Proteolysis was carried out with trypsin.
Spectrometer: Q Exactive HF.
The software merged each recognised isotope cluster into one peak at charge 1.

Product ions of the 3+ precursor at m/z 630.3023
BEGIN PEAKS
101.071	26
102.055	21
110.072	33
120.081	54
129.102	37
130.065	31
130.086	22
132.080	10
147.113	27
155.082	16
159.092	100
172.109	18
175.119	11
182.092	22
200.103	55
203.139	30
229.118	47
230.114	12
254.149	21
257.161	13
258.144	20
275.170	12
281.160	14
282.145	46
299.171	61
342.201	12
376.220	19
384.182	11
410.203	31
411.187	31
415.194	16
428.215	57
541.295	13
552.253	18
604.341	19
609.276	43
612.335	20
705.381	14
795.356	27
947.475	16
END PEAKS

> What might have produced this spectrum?
REEHGWFNQTDLTQK (prob. 0.99)

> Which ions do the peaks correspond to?
* 159.092 = immonium W
* 120.081 = immonium F
* 609.276 = b5
* 129.102 = y1-H2O
* 110.072 = immonium H
* 147.113 = y1
* 795.356 = b6
* 101.071 = immonium Q
* 130.086 = y1-NH3
* 102.055 = immonium E
* 258.144 = y2-NH3
* 376.220 = y3
* 552.253 = b4
* 947.475 = y8
* 415.194 = b3
* 705.381 = y6
* 257.161 = y2-H2O
* 275.170 = y2

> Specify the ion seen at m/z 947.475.
m/z 947.475 represents y8, namely the last 8 residues (NQTDLTQK), charge 1+.

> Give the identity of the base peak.
Ion: immonium W. m/z: 159.092. Corresponds to the immonium ion of tryptophan.

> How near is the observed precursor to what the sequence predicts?
That is an error of -0.7 ppm, since the calculated m/z is 630.3027.

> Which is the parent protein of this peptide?
Probable ferrisiderophore receptor protein, TonB dependent (PHG126, Q7WXJ8), residues 348 to 362 (other genes whose proteins hold it: 3).